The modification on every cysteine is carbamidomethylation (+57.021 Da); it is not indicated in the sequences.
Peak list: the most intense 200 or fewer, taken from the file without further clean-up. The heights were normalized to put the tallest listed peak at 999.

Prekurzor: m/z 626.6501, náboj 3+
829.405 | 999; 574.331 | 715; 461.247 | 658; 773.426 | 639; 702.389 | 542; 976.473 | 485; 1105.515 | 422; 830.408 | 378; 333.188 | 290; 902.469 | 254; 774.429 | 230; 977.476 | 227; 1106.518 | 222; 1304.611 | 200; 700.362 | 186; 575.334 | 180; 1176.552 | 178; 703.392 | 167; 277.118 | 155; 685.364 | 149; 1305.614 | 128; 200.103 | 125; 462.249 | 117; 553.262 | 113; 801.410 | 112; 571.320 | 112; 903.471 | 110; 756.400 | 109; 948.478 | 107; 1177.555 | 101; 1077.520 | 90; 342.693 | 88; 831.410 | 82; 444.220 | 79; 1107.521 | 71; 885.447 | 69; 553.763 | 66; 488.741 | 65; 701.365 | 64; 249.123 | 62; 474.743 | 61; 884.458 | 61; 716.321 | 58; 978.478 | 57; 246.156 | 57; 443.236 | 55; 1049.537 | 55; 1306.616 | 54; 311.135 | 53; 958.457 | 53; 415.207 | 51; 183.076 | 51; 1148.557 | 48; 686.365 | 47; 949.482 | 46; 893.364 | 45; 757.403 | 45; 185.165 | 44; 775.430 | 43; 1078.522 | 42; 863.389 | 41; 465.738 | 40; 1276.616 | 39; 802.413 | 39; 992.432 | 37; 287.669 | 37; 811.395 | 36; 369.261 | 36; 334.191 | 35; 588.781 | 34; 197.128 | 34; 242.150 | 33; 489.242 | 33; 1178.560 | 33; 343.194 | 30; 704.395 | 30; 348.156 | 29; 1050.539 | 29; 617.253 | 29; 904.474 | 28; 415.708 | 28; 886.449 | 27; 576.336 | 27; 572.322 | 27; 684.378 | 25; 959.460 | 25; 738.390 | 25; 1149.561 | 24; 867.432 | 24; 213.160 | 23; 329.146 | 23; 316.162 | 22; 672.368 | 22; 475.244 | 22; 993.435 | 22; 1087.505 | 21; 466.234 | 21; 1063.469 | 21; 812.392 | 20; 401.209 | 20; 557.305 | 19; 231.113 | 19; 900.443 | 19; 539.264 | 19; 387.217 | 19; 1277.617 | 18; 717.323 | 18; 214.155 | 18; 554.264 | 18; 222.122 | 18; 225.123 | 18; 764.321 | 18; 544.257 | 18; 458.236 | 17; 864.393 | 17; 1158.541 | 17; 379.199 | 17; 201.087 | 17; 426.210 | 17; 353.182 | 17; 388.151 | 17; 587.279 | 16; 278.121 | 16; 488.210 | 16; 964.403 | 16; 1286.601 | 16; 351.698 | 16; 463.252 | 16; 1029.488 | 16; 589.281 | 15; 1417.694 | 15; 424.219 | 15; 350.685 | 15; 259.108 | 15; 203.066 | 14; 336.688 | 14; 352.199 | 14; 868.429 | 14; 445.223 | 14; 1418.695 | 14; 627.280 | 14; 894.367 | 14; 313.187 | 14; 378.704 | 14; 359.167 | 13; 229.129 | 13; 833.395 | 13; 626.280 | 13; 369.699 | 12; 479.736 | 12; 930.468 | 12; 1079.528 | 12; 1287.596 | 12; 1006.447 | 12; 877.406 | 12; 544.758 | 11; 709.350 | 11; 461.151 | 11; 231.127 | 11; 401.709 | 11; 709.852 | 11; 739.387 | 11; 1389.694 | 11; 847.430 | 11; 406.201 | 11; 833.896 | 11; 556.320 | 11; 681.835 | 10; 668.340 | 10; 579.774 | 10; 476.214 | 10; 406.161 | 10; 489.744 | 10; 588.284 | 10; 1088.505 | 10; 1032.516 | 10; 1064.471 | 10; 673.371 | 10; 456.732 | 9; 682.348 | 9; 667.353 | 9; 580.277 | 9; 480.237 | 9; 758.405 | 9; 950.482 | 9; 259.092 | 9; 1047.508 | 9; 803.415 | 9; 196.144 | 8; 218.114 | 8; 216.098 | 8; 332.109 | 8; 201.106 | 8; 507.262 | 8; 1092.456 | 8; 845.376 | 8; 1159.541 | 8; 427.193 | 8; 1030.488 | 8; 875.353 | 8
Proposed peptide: IVRSDEEFEAQIQSAR
Certainty: confident, 99%
Theoretical neutral mass: 1876.9279 Da; Bond coverage: 12 of 15; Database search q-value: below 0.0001; From protein: Acetyl-CoA hydrolase (CTHT_0015140, G0S1X1); Residues: 860-875; Precursor neutral mass: 1876.928 Da
Marked peaks: 246.156 (y2), 333.188 (y3), 461.247 (y4), 231.127 (y4^2), 574.331 (y5), 287.669 (y5^2), 702.389 (y6), 351.698 (y6^2), 773.426 (y7), 387.217 (y7^2), 902.469 (y8), 1049.537 (y9), 833.395 (y14^2), 213.160 (b2), 369.261 (b3), 571.320 (b5), 700.362 (b6), 350.685 (b6^2), 829.405 (b7), 415.207 (b7^2), 976.473 (b8), 488.741 (b8^2), 1105.515 (b9), 553.262 (b9^2), 1176.552 (b10), 588.781 (b10^2), 1304.611 (b11), 1417.694 (b12), 709.350 (b12^2), 229.129 (y2-NH3), 316.162 (y3-NH3), 443.236 (y4-H2O), 444.220 (y4-NH3), 222.122 (y4-H2O^2), 556.320 (y5-H2O), 557.305 (y5-NH3), 684.378 (y6-H2O), 685.364 (y6-NH3), 342.693 (y6-H2O^2), 756.400 (y7-NH3), 378.704 (y7-NH3^2), 884.458 (y8-H2O), 885.447 (y8-NH3), 1032.516 (y9-NH3), 682.348 (b6-H2O), 811.395 (b7-H2O), 406.201 (b7-H2O^2), 958.457 (b8-H2O), 479.736 (b8-H2O^2), 1087.505 (b9-H2O), 544.257 (b9-H2O^2), 1158.541 (b10-H2O), 579.774 (b10-H2O^2), 1286.601 (b11-H2O), 185.165 (a2), 672.368 (a6), 801.410 (a7), 948.478 (a8), 1077.520 (a9), 1148.557 (a10), 1276.616 (a11), 1389.694 (a12), 183.076 (int. EA-H2O), 200.103 (int. AQ), 201.087 (int. EA), 203.066 (int. SD), 214.155 (int. QI-CO), 216.098 (int. QS), 242.150 (int. QI), 249.123 (int. EF-CO), 259.092 (int. EE), 259.108 (int. EF-H2O), 277.118 (int. EF), 311.135 (int. EAQ-H2O), 313.187 (int. AQI), 329.146 (int. EAQ), 332.109 (int. SDE), 348.156 (int. FEA), 359.167 (int. RSD), 388.151 (int. EEF-H2O), 406.161 (int. EEF), 458.236 (int. VRSD), 461.151 (int. SDEE), 476.214 (int. FEAQ), 488.210 (int. RSDE), 201.106 (int. AQ iso1), 278.121 (int. EF iso1), 334.191 (y3 iso1), 343.194 (y6-H2O^2 iso1), 352.199 (y6^2 iso1), 415.708 (b7^2 iso1), 445.223 (y4-NH3 iso1), 462.249 (y4 iso1), 463.252 (y4 iso2), 480.237 (b8-H2O^2 iso1), 489.242 (b8^2 iso1), 489.744 (b8^2 iso2), 544.758 (b9-H2O^2 iso1), 553.763 (b9^2 iso1), 554.264 (b9^2 iso2), 572.322 (b5 iso1), 575.334 (y5 iso1), 576.336 (y5 iso2), 580.277 (b10-H2O^2 iso1), 589.281 (b10^2 iso1), 673.371 (a6 iso1), 686.365 (y6-NH3 iso1), 701.365 (b6 iso1), 703.392 (y6 iso1), 704.395 (y6 iso2), 709.852 (b12^2 iso1), 757.403 (y7-NH3 iso1), 758.405 (y7-NH3 iso2), 774.429 (y7 iso1), 775.430 (y7 iso2), 802.413 (a7 iso1), 803.415 (a7 iso2), 812.392 (b7-H2O iso1), 830.408 (b7 iso1), 831.410 (b7 iso2), 833.896 (y14^2 iso1), 886.449 (y8-NH3 iso1), 903.471 (y8 iso1), 904.474 (y8 iso2), 949.482 (a8 iso1), 950.482 (a8 iso2), 959.460 (b8-H2O iso1), 977.476 (b8 iso1), 978.478 (b8 iso2), 1050.539 (y9 iso1), 1078.522 (a9 iso1), 1079.528 (a9 iso2), 1088.505 (b9-H2O iso1), 1106.518 (b9 iso1), 1107.521 (b9 iso2), 1149.561 (a10 iso1), 1159.541 (b10-H2O iso1), 1177.555 (b10 iso1), 1178.560 (b10 iso2), 1277.617 (a11 iso1), 1287.596 (b11-H2O iso1), 1305.614 (b11 iso1), 1306.616 (b11 iso2), 1418.695 (b12 iso1)

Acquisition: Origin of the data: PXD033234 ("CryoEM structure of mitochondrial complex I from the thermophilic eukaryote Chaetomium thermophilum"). The sample originates from Thermochaetoides thermophila. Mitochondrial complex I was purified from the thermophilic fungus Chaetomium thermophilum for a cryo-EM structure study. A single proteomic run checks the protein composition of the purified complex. The sample: material: purified mitochondrial complex I. The protease here was trypsin. Spectra were acquired by HCD fragmentation; the instrument was Orbitrap Fusion Lumos.